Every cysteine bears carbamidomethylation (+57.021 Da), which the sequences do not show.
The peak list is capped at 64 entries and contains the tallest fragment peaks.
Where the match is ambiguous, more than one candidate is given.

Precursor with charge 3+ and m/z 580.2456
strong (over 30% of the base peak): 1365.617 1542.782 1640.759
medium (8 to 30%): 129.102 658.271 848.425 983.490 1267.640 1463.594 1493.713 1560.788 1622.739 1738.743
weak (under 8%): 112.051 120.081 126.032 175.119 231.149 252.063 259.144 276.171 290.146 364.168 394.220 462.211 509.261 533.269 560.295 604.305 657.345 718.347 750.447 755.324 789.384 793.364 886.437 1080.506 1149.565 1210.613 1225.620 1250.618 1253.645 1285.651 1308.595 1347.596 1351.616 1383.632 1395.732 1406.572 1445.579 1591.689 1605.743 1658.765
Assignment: KM(ox)GGGGGGGGGGSCQDLDR
Confidence in the match: 60%
Assigned peaks: y1 at 175.119, y2 at 290.146, b9-NH3 at 658.271, y16 at 1406.572, y17-H2O at 1445.579, y17 at 1463.594

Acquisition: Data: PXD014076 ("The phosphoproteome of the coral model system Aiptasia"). organism=Exaiptasia diaphana. Phosphoproteomics of the sea anemone Aiptasia comparing aposymbiotic (symbiont-free) and symbiotic anemones. Urea lysis, FASP trypsin/Lys-C digestion, high pH reversed-phase fractionation, TiO2 phosphopeptide enrichment, nanoLC on C18 with Q Exactive HF (DDA) or Orbitrap Fusion Lumos (DIA). Sample details: material: whole anemones; extract: TiO2 phosphopeptide enrichment after high pH fractionation. enzyme=trypsin. Fragment peaks have been charge-reduced to 1+ wherever their charge could be determined.